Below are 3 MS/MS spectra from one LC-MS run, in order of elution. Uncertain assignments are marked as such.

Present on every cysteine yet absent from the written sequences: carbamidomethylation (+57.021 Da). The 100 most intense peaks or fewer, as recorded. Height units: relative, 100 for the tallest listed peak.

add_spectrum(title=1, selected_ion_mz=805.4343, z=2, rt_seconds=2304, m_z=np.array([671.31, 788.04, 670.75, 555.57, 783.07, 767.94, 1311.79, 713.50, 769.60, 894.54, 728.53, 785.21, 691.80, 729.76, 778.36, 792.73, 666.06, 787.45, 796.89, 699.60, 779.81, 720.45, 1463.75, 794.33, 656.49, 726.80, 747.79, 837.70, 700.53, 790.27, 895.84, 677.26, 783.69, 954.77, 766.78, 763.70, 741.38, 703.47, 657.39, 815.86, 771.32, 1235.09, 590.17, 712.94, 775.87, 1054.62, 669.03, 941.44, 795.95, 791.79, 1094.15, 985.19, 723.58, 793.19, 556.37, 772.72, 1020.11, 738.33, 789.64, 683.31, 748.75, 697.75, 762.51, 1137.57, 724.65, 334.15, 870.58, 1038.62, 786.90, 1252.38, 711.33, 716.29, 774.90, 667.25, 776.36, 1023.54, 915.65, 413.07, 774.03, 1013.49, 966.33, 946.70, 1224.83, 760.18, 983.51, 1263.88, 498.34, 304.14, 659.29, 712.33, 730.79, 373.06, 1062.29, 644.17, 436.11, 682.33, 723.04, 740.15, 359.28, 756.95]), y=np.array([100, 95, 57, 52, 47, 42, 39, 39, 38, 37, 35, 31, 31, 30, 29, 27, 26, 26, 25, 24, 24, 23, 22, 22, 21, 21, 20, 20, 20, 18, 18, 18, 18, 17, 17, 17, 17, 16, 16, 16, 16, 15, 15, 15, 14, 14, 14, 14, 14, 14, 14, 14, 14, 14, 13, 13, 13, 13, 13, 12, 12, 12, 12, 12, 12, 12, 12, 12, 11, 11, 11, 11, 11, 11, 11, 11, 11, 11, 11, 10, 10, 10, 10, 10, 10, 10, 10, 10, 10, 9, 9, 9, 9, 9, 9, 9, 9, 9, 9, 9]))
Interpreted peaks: y3 (359.28), y7 (785.21), y10 (1038.62), b6 (671.31), b7 (728.53), b14 (1463.75), b7-NH3 (711.33), b9-H2O (894.54)
Rank 1: DQRDGVGPSPEILVK
Confidence: confident
Other candidates: -
Bonds covered: 6 of 14
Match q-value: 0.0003
Neutral mass: 1608.854 Da

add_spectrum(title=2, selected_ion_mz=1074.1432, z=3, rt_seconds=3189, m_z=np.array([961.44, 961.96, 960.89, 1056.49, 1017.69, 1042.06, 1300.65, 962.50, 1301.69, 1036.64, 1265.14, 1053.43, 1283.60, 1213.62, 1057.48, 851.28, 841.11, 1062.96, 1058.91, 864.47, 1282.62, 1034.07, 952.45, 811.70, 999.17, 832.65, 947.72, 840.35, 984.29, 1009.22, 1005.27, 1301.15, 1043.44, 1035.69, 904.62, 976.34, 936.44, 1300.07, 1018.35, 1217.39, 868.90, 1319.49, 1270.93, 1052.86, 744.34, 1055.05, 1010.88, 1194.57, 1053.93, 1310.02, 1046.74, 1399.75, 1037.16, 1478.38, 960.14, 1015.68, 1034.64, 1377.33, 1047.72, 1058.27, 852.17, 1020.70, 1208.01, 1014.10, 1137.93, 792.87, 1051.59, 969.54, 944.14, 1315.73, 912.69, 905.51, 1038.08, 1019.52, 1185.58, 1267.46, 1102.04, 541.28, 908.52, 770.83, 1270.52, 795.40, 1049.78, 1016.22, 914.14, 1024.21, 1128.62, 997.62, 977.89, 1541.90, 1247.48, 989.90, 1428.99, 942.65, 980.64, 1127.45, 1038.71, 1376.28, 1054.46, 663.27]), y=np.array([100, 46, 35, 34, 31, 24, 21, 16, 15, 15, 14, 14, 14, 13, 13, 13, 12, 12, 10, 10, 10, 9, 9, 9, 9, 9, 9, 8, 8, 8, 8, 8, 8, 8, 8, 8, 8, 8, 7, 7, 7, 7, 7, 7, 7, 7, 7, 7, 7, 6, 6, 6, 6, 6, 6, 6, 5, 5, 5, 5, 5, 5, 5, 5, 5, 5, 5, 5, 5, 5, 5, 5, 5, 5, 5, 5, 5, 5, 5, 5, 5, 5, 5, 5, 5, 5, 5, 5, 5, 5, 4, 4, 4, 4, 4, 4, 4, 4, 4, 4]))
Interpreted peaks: y9 (984.29), y16^2+ (840.35), y19^2+ (960.89), y20^2+ (1017.69), y24^2+ (1213.62), b7 (795.40), b12 (1300.65), b20^2+ (1009.22), b12-H2O (1282.62), b12-NH3 (1283.60)
Rank 1: MSYSPQTGDGYLPSGPPPPSGYANAM[Oxidation]YEGGR
Confidence: probable
Other candidates: -
Bonds covered: 6 of 30
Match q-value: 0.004
Neutral mass: 3219.408 Da

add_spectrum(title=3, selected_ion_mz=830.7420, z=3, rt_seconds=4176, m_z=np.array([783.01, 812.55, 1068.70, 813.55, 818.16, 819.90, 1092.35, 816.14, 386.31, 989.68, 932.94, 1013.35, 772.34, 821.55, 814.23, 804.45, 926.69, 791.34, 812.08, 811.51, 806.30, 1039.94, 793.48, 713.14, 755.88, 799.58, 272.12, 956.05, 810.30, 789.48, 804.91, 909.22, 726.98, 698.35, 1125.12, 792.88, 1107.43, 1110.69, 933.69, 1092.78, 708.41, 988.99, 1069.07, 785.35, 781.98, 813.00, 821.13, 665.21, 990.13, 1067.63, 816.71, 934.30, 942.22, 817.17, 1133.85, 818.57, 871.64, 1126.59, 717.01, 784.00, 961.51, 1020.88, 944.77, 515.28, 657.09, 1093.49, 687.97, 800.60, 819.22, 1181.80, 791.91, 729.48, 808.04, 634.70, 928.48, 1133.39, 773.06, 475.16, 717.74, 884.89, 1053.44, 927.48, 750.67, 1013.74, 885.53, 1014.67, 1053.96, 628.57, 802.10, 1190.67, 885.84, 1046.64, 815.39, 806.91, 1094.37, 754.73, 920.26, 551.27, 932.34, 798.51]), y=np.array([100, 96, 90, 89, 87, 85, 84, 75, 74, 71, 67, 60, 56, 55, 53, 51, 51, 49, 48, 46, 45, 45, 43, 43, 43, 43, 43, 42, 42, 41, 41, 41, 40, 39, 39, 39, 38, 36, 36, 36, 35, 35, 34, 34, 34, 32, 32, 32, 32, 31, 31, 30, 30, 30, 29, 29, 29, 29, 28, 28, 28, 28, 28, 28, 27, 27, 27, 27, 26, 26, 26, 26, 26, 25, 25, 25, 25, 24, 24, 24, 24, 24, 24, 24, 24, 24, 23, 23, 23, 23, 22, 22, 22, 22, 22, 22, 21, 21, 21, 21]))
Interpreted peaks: y2 (272.12), y3 (386.31), y6 (698.35), y8 (926.69), b7 (791.34), b14^2+ (783.01), b18^2+ (988.99), b19^2+ (1053.44)
Rank 1: [Acetyl]-AAM[Oxidation]SDKEAMVDPFLVEALQNPR
Confidence: likely
Other candidates: [Acetyl]-AAMSDKEAM[Oxidation]VDPFLVEALQNPR (unlikely)
Neutral mass: 2489.204 Da

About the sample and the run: The sample was obtained from Arabidopsis thaliana. Digested with trypsin. MS/MS on Orbitrap Fusion, fragmentation by CID. Fragment m/z values are accurate only to about 0.5.